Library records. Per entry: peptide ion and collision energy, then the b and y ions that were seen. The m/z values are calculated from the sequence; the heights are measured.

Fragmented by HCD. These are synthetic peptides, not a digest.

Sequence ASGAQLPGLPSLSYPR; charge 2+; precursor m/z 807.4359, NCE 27
216.098[2.0] b3,
272.172[3.0] y2,
287.135[4.0] b4,
415.194[7.0] b5,
522.267[1.0] y4,
528.278[15.0] b6,
543.801[4.0] y10++,
600.343[3.0] y11++,
682.352[2.0] b8,
795.436[5.0] b9,
819.436[21.0] y7,
932.520[1.0] y8,
989.541[4.0] y9,
1086.594[100.0] y10,
1199.678[10.0] y11,
1327.737[2.0] y12

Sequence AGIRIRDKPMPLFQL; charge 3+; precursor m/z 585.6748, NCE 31
129.066[1.0] b2,
132.102[31.0] y1,
242.150[26.0] b3,
260.160[10.0] y2,
391.735[4.0] b7++,
407.229[5.0] y3,
455.783[3.0] b8++,
569.829[24.0] b10++,
617.366[2.0] y5,
618.356[7.0] b11++,
674.898[83.0] b12++,
748.432[100.0] b13++,
757.437[10.0] y12++,
782.463[13.0] b7,
812.461[46.0] b14++

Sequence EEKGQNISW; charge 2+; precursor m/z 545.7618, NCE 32
205.097[100.0] y1,
259.092[11.0] b2,
292.129[85.0] y2,
572.267[4.0] b5,
686.310[22.0] b6,
799.394[9.0] b7,
832.431[13.0] y7,
886.427[6.0] b8

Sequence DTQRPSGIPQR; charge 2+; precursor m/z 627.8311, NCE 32
175.119[19.0] y1,
217.082[2.0] b2,
345.140[1.0] b3,
400.230[12.0] y3,
455.764[2.0] y8++,
501.242[13.0] b4,
519.794[2.0] y9++,
570.318[100.0] y10++,
657.368[2.0] y6,
742.348[2.0] b7,
754.421[36.0] y7,
855.432[20.0] b8,
1080.543[8.0] b10

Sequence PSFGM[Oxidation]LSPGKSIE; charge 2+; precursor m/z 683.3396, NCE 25
148.060[26.0] y1,
185.092[24.0] b2,
261.145[19.0] y2,
332.160[8.0] b3,
348.177[12.0] y3,
389.182[7.0] b4,
476.271[7.0] y4,
509.755[4.0] b10++,
533.293[5.0] y5,
536.217[17.0] b5,
553.271[64.0] b11++,
591.297[11.0] y11++,
609.813[61.0] b12++,
630.346[100.0] y6,
634.813[3.0] y12++,
649.301[40.0] b6,
717.378[49.0] y7,
736.333[70.0] b7,
830.462[18.0] y8,
890.408[7.0] b9,
977.497[9.0] y9,
1018.503[19.0] b10,
1034.519[16.0] y10,
1105.535[13.0] b11,
1181.587[18.0] y11,
1218.619[6.0] b12,
1268.619[9.0] y12

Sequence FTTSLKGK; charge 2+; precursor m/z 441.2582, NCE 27
147.113[5.0] y1,
204.134[6.0] y2,
249.123[32.0] b2,
317.200[9.0] y6++,
332.229[8.0] y3,
367.724[12.0] y7++,
445.313[7.0] y4,
532.345[22.0] y5,
633.393[100.0] y6,
734.441[39.0] y7

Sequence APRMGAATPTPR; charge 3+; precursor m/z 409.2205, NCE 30
175.119[8.0] y1,
235.640[31.0] y4++,
257.134[3.0] b5++,
272.172[24.0] y2,
286.164[3.0] y5++,
292.652[6.0] b6++,
325.198[2.0] b3,
328.171[3.0] b7++,
373.219[17.0] y3,
378.695[3.0] b8++,
470.272[100.0] y4,
513.260[13.0] b5,
529.282[2.0] y10++,
571.320[9.0] y5,
577.809[4.0] y11++,
584.297[41.0] b6,
642.357[2.0] y6,
655.334[55.0] b7,
756.382[10.0] b8

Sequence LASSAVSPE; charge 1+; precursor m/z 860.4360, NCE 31
185.128[9.0] b2,
245.113[100.0] y2,
272.160[19.0] b3,
332.145[70.0] y3,
359.193[17.0] b4,
430.230[59.0] b5,
529.298[38.0] b6,
616.330[27.0] b7

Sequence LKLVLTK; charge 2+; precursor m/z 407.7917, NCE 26
147.113[9.0] y1,
242.186[21.0] b2,
248.160[21.0] y2,
351.250[28.0] y6++,
355.270[6.0] b3,
361.245[20.0] y3,
454.339[4.0] b4,
460.313[18.0] y4,
567.423[2.0] b5,
573.397[100.0] y5,
668.471[2.0] b6,
701.492[20.0] y6

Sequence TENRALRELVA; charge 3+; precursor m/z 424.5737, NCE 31
189.123[3.0] y2,
231.098[4.0] b2,
421.236[9.0] b7++,
485.757[100.0] b8++,
521.312[28.0] y9++,
542.299[88.0] b9++,
585.833[23.0] y10++,
587.351[2.0] y5,
591.833[19.0] b10++,
771.472[1.0] y7

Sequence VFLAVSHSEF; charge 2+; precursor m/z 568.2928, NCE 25
166.086[16.0] y1,
247.144[78.0] b2,
360.228[21.0] b3,
431.265[10.0] b4,
445.224[9.0] y8++,
485.753[3.0] b9++,
518.759[4.0] y9++,
519.220[6.0] y4,
530.334[3.0] b5,
606.252[22.0] y5,
705.320[30.0] y6,
754.425[1.0] b7,
776.357[63.0] y7,
841.457[2.0] b8,
889.441[100.0] y8,
970.499[16.0] b9,
1036.510[14.0] y9